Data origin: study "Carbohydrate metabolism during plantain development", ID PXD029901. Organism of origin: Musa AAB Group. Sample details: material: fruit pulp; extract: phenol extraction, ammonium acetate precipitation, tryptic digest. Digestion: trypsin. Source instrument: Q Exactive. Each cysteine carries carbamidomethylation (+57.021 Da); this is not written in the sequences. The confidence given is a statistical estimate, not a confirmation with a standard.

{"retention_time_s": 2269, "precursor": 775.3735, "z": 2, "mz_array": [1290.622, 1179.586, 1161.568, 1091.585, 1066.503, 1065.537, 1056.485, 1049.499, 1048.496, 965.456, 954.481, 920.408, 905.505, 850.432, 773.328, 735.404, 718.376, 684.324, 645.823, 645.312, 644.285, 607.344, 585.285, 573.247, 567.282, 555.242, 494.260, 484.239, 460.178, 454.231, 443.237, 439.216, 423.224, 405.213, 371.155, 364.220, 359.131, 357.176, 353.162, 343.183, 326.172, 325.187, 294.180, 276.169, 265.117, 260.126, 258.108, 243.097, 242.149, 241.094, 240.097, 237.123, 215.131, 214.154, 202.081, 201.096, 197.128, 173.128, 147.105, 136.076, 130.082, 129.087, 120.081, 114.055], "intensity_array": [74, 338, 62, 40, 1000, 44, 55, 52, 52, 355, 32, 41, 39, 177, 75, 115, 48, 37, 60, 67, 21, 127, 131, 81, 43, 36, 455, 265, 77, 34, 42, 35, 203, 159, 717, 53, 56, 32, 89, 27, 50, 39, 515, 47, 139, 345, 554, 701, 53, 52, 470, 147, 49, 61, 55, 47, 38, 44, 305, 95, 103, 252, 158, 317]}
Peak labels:
* 294.18 = y2 +FK
* 423.22 = y3 +E
* 494.26 = y4 +A
* 607.34 = y5 +I
* 735.40 = y6 +Q
* 850.43 = y7 +D
* 965.46 = y8 +D
* 1066.50 = y9 +T
* 1179.59 = y10 +L
* 114.06 = b1 +[Acetyl]-A
* 243.10 = b2 +E
* 371.16 = b3 +Q
* 484.24 = b4 +L
* 585.29 = b5 +T
* 1056.49 = b9
* 276.17 = y2-H2O
* 405.21 = y3-H2O
* 718.38 = y6-NH3
* 1048.50 = y9-H2O
* 1161.57 = y10-H2O
* 1290.62 = y11-NH3
* 567.28 = b5-H2O
* 214.15 = int. QL-CO
* 240.10 = int. EQ-H2O
* 242.15 = int. QL
* 258.11 = int. EQ
* 357.18 = int. DQI
* 120.08 = immonium F
* 1049.50 = y9-H2O isotope
Rank 1: [Acetyl]-AEQLTDDQIAEFK - almost certain
Molecular formula: C67H104N16O26; Monoisotopic mass: 1548.7308 Da; Precursor error: +1.1 ppm; Explained intensity: 73%; Cleavages seen: 11 of 12; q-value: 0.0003; Observed mass: 1548.732 Da; Residues whose order the peaks leave open: F12-K13